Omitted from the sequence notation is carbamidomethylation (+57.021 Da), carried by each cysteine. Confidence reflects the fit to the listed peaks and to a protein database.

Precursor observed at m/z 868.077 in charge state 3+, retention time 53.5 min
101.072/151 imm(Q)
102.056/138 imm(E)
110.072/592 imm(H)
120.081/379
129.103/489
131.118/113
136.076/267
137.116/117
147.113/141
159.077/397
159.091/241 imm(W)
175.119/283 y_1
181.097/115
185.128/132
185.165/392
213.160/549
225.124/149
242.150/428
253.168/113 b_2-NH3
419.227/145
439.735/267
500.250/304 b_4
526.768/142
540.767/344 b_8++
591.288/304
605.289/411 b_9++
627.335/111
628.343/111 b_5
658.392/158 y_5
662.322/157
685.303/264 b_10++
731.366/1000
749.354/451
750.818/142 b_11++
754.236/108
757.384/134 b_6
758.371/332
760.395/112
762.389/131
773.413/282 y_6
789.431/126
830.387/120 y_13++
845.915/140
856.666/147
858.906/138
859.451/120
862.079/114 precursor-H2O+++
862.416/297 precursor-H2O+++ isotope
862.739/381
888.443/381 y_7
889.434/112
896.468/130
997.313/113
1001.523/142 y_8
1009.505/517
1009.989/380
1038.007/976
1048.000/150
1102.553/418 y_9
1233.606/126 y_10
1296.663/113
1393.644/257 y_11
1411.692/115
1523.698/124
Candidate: IRDDKEWHECMTLDDLEQLR (prob. 90%)
PTMs: only the fixed ones
Bond coverage: 13 of 19
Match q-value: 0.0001
Species: Homo sapiens
Measured neutral mass: 2601.209 Da

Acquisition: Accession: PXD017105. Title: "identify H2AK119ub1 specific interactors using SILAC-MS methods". The biological source of the sample is Homo sapiens. Recorded for this sample: strain: HEK293T; material: nuclear extract pull-down; extract: mononucleosome pull-down, in-gel digest; bait: H2AK119ub1 mononucleosome and unmodified H2A mononucleosome mixed. For digestion, trypsin was used. Measured on Q Exactive (HCD).